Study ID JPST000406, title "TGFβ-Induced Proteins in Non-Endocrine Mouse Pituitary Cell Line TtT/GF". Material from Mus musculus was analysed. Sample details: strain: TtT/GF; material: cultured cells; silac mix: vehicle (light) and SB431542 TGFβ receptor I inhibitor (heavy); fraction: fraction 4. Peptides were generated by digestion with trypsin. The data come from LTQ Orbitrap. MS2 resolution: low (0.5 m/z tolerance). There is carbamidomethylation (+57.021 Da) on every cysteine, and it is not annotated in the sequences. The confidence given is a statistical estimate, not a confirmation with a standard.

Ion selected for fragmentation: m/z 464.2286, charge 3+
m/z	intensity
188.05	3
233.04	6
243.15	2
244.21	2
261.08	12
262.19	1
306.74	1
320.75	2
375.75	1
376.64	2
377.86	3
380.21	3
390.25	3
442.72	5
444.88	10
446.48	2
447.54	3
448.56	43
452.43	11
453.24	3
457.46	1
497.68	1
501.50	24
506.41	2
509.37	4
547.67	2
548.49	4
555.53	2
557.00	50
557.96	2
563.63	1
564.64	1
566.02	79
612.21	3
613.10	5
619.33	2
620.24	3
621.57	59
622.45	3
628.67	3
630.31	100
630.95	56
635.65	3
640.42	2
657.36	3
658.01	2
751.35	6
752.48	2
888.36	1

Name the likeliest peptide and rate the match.
MEELHNQEVQK(+6)
ID confidence: 0.99

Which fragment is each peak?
{"a2": 233.04, "b2": 261.08, "y3": 380.21, "b3": 390.25, "y7++": 444.88, "y8++": 501.50, "b8++": 506.41, "y4": 509.37, "y9-H2O++": 557.00, "y9++": 566.02, "y10++": 630.31, "y6": 751.35, "y6 isotope": 752.48}

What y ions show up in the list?
y3, y4, y6, y7, y8, y9 and y10.

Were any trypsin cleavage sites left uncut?
Missed sites: 0.

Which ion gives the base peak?
Peak at m/z 630.31, assigned y10++: the last 10 residues (EELHNQEVQK), charge 2+.